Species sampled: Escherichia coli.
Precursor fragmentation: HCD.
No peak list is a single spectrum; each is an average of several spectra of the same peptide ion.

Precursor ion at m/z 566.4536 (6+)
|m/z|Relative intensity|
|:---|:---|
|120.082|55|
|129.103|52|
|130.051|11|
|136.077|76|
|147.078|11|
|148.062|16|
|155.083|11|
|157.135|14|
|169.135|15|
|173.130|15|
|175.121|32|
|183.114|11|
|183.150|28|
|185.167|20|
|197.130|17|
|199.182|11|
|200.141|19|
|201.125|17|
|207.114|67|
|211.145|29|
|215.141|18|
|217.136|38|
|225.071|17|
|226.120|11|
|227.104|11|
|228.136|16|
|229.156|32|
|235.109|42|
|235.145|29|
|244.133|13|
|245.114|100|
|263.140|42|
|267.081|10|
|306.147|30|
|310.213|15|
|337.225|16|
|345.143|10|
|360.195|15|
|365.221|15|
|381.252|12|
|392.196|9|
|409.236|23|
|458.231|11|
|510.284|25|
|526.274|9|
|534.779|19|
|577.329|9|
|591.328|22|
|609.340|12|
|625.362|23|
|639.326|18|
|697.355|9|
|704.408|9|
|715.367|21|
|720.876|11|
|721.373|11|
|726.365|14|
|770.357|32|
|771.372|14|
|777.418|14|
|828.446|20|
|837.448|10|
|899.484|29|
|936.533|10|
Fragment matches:
ion	m/z
y6	770.357
y1	175.121
y4	510.284
y3	409.236
b11^2	591.328
b10^2	534.779
y5	639.326
y6 M+1	771.372
b14^2	777.418
b13^2 M+1	721.373
b13^2	720.876
b10-NH3^2	526.274
Interpretation: KSLIAGHMTEIMQLLN[Deamidated]LDLADDSLMETPHR, probability 0.90
Molecular formula: C145H241N39O48S3
Monoisotopic mass: 3392.6778 Da
Intensity explained: 16%
Source protein: GTP cyclohydrolase 1 (folE, P0A6T5)
Taxon: Escherichia coli
Stretches of unproven order: K1-E10, M12-Q13, L15-L24, P28-H29